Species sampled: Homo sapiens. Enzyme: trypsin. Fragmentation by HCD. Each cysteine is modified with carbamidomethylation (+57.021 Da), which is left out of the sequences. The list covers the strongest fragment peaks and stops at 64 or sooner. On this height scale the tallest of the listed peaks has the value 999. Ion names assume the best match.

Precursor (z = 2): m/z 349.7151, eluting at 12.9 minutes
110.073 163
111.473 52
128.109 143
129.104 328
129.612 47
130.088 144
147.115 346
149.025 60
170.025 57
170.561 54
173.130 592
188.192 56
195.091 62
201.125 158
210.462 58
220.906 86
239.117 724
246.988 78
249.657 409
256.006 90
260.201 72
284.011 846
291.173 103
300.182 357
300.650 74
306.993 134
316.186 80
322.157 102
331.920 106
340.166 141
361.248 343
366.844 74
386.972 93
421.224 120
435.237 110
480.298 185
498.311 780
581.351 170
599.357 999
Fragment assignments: imm. H 110.073, y1-18 129.104, y1-17 130.088, y1 147.115, a2 173.130, b2 201.125, int(TH) 239.117, y4^2 249.657, y2 260.201, y5-18^2 291.173, y5^2 300.182, int(THT-18) 322.157, int(THT) 340.166, y3 361.248, b4-18 421.224, y4-18 480.298, y4 498.311, y5-18 581.351, y5 599.357
Best hit: VTHTLK
Probability: 99%
Explained intensity: 73%
From protein: Stromelysin-1 (MMP3, P08254)
Residues: 465-470